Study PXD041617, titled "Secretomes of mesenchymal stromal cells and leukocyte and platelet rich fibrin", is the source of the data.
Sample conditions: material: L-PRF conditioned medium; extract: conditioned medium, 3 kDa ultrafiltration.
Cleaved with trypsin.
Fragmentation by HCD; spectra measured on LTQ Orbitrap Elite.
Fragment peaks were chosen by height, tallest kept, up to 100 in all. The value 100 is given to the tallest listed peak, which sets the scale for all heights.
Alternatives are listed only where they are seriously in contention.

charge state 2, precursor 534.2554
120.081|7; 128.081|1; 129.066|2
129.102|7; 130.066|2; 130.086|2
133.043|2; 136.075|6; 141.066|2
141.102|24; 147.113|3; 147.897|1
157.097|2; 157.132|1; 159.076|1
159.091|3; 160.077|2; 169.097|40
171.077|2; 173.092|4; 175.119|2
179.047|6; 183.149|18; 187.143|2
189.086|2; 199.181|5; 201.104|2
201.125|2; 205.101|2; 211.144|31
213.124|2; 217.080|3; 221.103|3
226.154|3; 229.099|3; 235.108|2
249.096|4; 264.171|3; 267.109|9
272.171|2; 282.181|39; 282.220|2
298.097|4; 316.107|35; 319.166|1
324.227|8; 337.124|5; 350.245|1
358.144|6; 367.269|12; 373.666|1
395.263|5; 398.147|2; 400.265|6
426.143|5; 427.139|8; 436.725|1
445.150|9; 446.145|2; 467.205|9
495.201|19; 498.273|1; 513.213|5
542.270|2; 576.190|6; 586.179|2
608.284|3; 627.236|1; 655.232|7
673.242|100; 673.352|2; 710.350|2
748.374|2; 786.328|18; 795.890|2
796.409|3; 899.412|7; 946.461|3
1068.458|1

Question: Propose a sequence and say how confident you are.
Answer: APLIPMEHC[Carbamidomethyl]
Reliability: 99%

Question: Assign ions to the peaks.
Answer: 133.04 -> imm. C(cam); 141.10 -> a2+; 169.10 -> b2+; 179.05 -> y1+; 183.15 -> int. PL-CO; 201.10 -> int. PM-CO; 211.14 -> int. PL; 229.10 -> int. PM; 249.10 -> int. EH-H2O; 264.17 -> b3-H2O+; 267.11 -> int. EH; 282.18 -> b3+; 298.10 -> y2-H2O+; 316.11 -> y2+; 324.23 -> int. PLI; 337.12 -> y5++; 358.14 -> int. PME; 367.27 -> a4+; 395.26 -> b4+; 398.15 -> int. MEH; 427.14 -> y3-H2O+; 445.15 -> y3+; 495.20 -> int. PMEH; 576.19 -> y4+; 655.23 -> y5-H2O+; 673.24 -> y5+; 786.33 -> y6+; 899.41 -> y7+

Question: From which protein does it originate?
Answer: SPARC (SPARC, P09486), residues 257 to 265.